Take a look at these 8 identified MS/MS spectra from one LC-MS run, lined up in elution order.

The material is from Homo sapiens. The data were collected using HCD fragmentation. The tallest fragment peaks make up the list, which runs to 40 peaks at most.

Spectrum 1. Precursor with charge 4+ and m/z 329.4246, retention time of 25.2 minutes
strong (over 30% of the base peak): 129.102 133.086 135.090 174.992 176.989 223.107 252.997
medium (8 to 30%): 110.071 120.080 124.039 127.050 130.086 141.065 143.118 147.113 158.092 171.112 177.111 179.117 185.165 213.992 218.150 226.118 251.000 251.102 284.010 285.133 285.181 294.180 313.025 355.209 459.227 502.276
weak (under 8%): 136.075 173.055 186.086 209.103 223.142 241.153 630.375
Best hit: NAVLGDDKFHAK (secure)
Chemical formula: C58H91N17O18
Theoretical neutral mass: 1313.6728 Da
Cleavages seen: 7 of 11
Species: Homo sapiens
Explained peaks: 129.102 (y1-H2O+), 502.276 (y4+), 147.113 (y1+), 218.150 (y2+), 158.092 (a2+), 459.227 (y8++), 355.209 (y3+), 120.080 (imm. F), 130.086 (y1-NH3+), 110.071 (imm. H), 186.086 (b2+), 630.375 (y5+)

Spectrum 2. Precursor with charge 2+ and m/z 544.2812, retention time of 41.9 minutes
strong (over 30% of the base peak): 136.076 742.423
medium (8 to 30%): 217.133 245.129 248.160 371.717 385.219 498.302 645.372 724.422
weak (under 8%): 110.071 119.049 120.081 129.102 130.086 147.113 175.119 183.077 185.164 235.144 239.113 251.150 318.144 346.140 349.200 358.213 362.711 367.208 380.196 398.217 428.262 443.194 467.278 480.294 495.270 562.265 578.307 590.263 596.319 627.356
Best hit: [Gln->pyro-Glu]-QAYPFLHTK (secure)
Chemical formula: C53H74N12O13
Theoretical neutral mass: 1086.5498 Da
Cleavages seen: 7 of 8
Species: Homo sapiens
Explained peaks: 136.076 (imm. Y), 742.423 (y6+), 645.372 (y5+), 498.302 (y4+), 385.219 (y3+), 217.133 (int PF-CO), 248.160 (y2+), 371.717 (y6++), 724.422 (y6-H2O+), 245.129 (int PF), 129.102 (y1-H2O+), 367.208 (y3-H2O+), 627.356 (y5-H2O+), 318.144 (a3+), 495.270 (int PFLH), 443.194 (b4+), 480.294 (y4-H2O+), 147.113 (y1+), 251.150 (int LH), 596.319 (int PFLHT), 590.263 (b5+), 239.113 (int HT), 110.071 (imm. H), 130.086 (y1-NH3+), 562.265 (a5+), 362.711 (y6-H2O++), 120.081 (imm. F), 398.217 (int FLH), 183.077 (b2+), 358.213 (int PFL), 346.140 (b3+)

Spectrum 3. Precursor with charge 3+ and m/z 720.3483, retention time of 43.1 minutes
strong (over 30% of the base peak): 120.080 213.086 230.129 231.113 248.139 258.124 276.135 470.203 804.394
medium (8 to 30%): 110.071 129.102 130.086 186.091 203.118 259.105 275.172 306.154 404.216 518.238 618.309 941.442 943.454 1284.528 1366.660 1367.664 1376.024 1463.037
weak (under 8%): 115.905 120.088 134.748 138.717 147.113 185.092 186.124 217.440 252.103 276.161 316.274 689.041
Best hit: QFPDPAHPNTLHWVDEAGK (probable)
Chemical formula: C98H139N27O29
Theoretical neutral mass: 2158.0232 Da
Cleavages seen: 8 of 18
Species: Homo sapiens
Explained peaks: 248.139 (a2+), 258.124 (b2-H2O+), 276.135 (b2+), 470.203 (b4-H2O+), 120.080 (imm. F), 804.394 (y7+), 213.086 (int PD), 404.216 (y4+), 518.238 (int PDPAH), 110.071 (imm. H), 275.172 (y3+), 129.102 (y1-H2O+), 306.154 (int PAH), 1367.664 (y12+ isotope), 1366.660 (y12+), 618.309 (y6+), 941.442 (y8+), 130.086 (y1-NH3+), 259.105 (b2-NH3+), 186.124 (y2-H2O+), 147.113 (y1+), 185.092 (int PD-CO)

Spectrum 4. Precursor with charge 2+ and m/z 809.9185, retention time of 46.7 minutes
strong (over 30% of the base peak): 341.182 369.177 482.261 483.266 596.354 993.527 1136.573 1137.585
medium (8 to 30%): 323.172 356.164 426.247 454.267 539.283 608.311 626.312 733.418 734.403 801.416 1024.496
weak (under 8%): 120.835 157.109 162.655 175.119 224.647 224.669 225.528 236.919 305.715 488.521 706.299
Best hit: [Gln->pyro-Glu]-QGSLLGSPYHLGPGPR (secure)
Chemical formula: C73H111N21O21
Theoretical neutral mass: 1617.8263 Da
Cleavages seen: 9 of 15
Species: Homo sapiens
Explained peaks: 483.266 (y5+), 993.527 (y9+), 369.177 (b4+), 1137.585 (y11+), 341.182 (a4+), 482.261 (b5+), 596.354 (y6+), 1136.573 (b11+), 539.283 (b6+), 426.247 (y4+), 454.267 (a5+), 733.418 (y7+), 626.312 (b7+), 157.109 (y1-H2O+), 175.119 (y1+)

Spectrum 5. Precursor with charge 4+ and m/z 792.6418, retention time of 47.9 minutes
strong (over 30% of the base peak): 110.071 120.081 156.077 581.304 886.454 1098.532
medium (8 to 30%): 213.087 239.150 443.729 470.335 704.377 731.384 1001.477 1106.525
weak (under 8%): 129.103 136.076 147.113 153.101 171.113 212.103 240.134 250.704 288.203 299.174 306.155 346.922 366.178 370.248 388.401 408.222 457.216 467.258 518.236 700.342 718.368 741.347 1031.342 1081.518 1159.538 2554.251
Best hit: QKLDHVWTDTHYVGLQFPDPAHPNTLH selected as M+1 (probable)
Chemical formula: C145H208N40O41
Theoretical neutral mass: 3165.5421 Da
Cleavages seen: 7 of 26
Species: Homo sapiens
Explained peaks: 156.077 (y1+), 581.304 (y5+), 110.071 (imm. H), 120.081 (b2-H2O++), 886.454 (y8+), 1098.532 (y10+), 213.087 (int PD), 1106.525 (b9-NH3+), 704.377 (b6-NH3+), 1001.477 (y9+), 239.150 (b2-H2O+), 443.729 (y8++), 718.368 (y6+), 306.155 (int PAH), 518.236 (int PDPAH), 366.178 (int LDH), 240.134 (b2-NH3+), 136.076 (imm. Y), 370.248 (b3+), 299.174 (int GLQ), 457.216 (int HYVG), 467.258 (b4-H2O+), 212.103 (int PN), 171.113 (int GL)

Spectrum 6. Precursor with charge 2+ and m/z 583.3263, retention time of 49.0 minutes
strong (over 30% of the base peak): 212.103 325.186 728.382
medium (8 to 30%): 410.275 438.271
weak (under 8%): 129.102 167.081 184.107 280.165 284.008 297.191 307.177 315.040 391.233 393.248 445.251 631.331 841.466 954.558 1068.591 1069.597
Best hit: PNLIPWAAAGR (secure)
Chemical formula: C54H84N16O13
Theoretical neutral mass: 1164.6404 Da
Cleavages seen: 6 of 10
Species: Homo sapiens
Explained peaks: 728.382 (y7+), 325.186 (b3+), 212.103 (b2+), 410.275 (a4+), 438.271 (b4+), 841.466 (y8+), 954.558 (y9+), 307.177 (b3-H2O+), 297.191 (a3+), 184.107 (a2+), 445.251 (y5+), 1069.597 (y10+ isotope), 1068.591 (y10+), 631.331 (y6+)

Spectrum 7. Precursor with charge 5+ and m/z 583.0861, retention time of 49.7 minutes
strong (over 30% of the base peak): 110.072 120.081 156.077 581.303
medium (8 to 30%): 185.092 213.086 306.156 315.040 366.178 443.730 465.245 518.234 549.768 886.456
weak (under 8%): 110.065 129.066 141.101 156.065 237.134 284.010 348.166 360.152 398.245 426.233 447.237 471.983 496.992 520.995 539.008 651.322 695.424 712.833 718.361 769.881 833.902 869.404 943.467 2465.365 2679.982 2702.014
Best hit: LDHVWTDTHYVGLQFPDPAHPNTLH selected as M+1 (probable)
Chemical formula: C134H188N36O38
Theoretical neutral mass: 2909.3885 Da
Cleavages seen: 9 of 24
Species: Homo sapiens
Explained peaks: 120.081 (imm. F), 156.077 (y1+), 110.072 (imm. H), 581.303 (y5+), 213.086 (int PD), 518.234 (int PDPAH), 549.768 (y10++), 886.456 (y8+), 366.178 (b3+), 443.730 (y8++), 465.245 (b4+), 306.156 (int PAH), 185.092 (int PD-CO), 712.833 (b12++), 348.166 (b3-H2O+), 426.233 (int PNTL), 718.361 (y6+), 447.237 (b4-H2O+), 237.134 (int HV), 651.322 (b5+), 360.152 (int FPD)

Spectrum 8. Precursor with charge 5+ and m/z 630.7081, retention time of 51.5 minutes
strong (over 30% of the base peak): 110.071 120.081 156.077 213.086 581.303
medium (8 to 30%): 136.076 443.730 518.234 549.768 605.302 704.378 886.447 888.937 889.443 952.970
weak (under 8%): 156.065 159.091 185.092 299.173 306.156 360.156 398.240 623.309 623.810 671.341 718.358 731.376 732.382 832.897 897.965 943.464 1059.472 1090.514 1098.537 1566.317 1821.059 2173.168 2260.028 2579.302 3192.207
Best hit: [Gln->pyro-Glu]-QKLDHVWTDTHYVGLQFPDPAHPNTLH (probable)
Chemical formula: C145H205N39O41
Theoretical neutral mass: 3148.5155 Da
Cleavages seen: 10 of 26
Species: Homo sapiens
Explained peaks: 120.081 (imm. F), 156.077 (y1+), 581.303 (y5+), 110.071 (imm. H), 213.086 (int PD), 549.768 (y10++), 443.730 (y8++), 605.302 (b5+), 518.234 (int PDPAH), 886.447 (y8+), 136.076 (imm. Y), 889.443 (b23+++), 952.970 (b16++), 704.378 (b6+), 888.937 (b15++), 1098.537 (y10+), 718.358 (y6+), 623.810 (y11++ isotope), 306.156 (int PAH), 360.156 (int FPD), 299.173 (int GLQ), 185.092 (int PD-CO), 623.309 (y11++), 398.240 (int VGLQ), 159.091 (imm. W)